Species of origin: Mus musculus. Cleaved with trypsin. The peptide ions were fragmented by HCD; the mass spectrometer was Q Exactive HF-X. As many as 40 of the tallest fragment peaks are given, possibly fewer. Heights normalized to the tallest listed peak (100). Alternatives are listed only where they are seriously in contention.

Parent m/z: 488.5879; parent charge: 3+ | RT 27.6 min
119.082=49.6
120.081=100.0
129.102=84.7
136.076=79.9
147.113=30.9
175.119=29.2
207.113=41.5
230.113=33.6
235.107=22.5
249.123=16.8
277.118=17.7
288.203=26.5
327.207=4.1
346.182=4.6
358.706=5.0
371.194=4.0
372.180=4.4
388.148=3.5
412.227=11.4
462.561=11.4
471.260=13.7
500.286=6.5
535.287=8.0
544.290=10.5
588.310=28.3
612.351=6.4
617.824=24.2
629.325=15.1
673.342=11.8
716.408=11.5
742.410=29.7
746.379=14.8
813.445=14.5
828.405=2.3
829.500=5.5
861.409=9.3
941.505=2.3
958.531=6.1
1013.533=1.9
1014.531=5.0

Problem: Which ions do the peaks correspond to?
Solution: {"147.113": "y1+", "588.310": "y5+", "716.408": "y6+", "358.706": "y6++", "958.531": "y8+", "544.290": "y9++", "617.824": "y10++", "230.113": "b2+", "129.102": "y1-H2O+", "941.505": "y8-NH3+", "471.260": "y8-NH3++", "535.287": "y9-H2O++", "673.342": "y11-NH3++", "120.081": "F immonium"}

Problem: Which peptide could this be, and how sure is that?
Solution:
  TQFEELKAQQNK (prob. 0.99)

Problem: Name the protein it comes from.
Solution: Nucleoprotein TPR (Tpr, F6ZDS4), residues 1517 to 1528.

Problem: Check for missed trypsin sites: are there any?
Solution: 1, on the C-terminal side of K7.